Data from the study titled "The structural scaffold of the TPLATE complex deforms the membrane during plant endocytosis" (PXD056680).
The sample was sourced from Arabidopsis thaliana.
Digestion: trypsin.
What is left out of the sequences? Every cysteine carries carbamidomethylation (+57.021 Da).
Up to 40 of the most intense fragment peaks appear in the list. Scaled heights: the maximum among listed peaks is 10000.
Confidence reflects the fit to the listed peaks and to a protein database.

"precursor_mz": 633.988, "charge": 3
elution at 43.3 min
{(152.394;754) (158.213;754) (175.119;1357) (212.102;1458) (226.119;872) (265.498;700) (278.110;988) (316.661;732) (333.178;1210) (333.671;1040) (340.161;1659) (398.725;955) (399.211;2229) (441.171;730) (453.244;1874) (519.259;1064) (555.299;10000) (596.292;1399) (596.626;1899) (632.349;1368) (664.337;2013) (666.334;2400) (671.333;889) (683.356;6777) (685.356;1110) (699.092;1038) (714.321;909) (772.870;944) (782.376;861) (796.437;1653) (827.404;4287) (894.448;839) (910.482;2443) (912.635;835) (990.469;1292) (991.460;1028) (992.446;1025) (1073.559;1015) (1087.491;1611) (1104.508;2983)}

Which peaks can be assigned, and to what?
mz,ion
555.299,y5
683.356,y6
827.404,b7
1104.508,b9
910.482,y8
666.334,y6-NH3
399.211,y3
664.337,b6
596.626,y15+++ iso1
453.244,b4
340.161,int. PQN
796.437,y7
1087.491,b9-NH3
212.102,int. NP
596.292,y15+++
175.119,y1
990.469,b8
333.178,y6-H2O++
519.259,int. YNLQ
333.671,y6-NH3++
398.725,y7++
772.870,y13-NH3++
714.321,int. PQNPNY
226.119,int. PQ

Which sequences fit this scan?
LPQNPNYYNLQGVSHR
Conf.: 0.99
Alternatives: none found